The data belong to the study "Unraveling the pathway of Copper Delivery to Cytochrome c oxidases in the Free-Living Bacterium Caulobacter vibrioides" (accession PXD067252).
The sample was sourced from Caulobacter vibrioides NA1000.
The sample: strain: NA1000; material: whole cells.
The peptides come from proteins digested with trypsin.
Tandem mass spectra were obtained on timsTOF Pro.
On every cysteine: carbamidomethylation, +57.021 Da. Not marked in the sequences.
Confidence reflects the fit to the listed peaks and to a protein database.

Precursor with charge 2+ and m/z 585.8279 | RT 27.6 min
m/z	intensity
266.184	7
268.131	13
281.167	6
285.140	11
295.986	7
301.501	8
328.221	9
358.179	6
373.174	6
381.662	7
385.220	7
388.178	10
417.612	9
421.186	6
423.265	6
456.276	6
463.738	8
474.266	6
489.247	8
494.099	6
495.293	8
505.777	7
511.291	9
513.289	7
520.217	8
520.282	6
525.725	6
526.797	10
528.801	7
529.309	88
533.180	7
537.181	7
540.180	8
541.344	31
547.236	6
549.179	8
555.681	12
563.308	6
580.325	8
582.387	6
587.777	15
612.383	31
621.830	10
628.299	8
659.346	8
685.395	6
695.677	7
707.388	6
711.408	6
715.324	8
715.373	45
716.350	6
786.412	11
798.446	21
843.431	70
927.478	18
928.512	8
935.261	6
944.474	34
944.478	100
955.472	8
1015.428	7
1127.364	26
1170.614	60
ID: LITGAGEPLSGR
How sure: fairly confident
Other contenders: none
Modifications: none
Chemical formula: C50H87N15O17
Theoretical neutral mass: 1169.6404 Da
Share of listed intensity explained: 38%
Taxon: Caulobacter vibrioides
Neutral mass: 1169.641 Da
Stretches of unproven order: G6-E7, P8-R12
Identified fragments: 529.31 [y5], 715.37 [y7], 786.41 [y8], 843.43 [y9], 944.48 [y10], 328.22 [b3], 456.28 [b5], 463.74 [y10-18^2], 520.28 [y11-18^2], 495.29 [b6-18]